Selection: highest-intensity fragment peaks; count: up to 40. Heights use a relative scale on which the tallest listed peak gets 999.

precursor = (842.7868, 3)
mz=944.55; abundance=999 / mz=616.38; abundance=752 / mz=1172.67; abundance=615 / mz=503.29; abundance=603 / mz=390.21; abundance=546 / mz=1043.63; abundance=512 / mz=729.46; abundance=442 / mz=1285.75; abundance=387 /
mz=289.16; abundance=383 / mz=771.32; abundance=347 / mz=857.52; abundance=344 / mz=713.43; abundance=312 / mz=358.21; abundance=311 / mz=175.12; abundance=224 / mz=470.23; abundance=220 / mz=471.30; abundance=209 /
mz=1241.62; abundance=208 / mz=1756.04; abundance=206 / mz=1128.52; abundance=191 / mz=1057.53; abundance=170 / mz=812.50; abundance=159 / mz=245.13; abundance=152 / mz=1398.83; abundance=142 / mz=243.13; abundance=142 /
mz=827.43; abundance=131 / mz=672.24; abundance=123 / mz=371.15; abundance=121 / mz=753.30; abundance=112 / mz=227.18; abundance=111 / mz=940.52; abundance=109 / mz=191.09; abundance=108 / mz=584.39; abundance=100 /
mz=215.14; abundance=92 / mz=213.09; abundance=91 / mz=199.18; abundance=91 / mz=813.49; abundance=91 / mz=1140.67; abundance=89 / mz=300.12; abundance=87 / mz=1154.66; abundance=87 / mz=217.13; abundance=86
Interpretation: GDEPDSAVPFLLLEVSQLLLTGGR
Probability correct: 99%
Molecular formula: C113H184N28O37; Calculated monoisotopic mass: 2525.3377 Da; Bonds covered: 14 of 23; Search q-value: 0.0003; Source protein: DUF5063 domain-containing protein (SRIMR7_18115, A0ABY3Z1S4); Protein positions: 37-60; Protein's organism: Streptomyces rimosus
Fragment matches: 175.12 [y1+] | 289.16 [y3+] | 390.21 [y4+] | 503.29 [y5+] | 616.38 [y6+] | 729.46 [y7+] | 857.52 [y8+] | 944.55 [y9+] | 1043.63 [y10+] | 1172.67 [y11+] | 1285.75 [y12+] | 1398.83 [y13+] | 1756.04 [y16+] | 672.24 [b7+] | 771.32 [b8+] | 1128.52 [b11+] | 1241.62 [b12+] | 1154.66 [y11-H2O+] | 199.18 [int LL-CO] | 213.09 [int PD] | 215.14 [int LT] | 217.13 [int PF-CO] | 227.18 [int LL] | 243.13 [int LE] | 245.13 [int PF] | 300.12 [int PDS] | 358.21 [int PFL] | 371.15 [int PDSA] | 470.23 [int PDSAV] | 471.30 [int PFLL] | 713.43 [int PFLLLE]

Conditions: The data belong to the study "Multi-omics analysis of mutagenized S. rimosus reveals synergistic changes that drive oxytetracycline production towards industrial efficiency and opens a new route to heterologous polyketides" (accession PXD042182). Sample from Streptomyces rimosus subsp. rimosus. Conditions of this sample: material: cells. The protease here was trypsin. MS used: Q Exactive HF. Peaks come from MaxQuant's processed lists, in which most multiply charged fragments are given as 1+.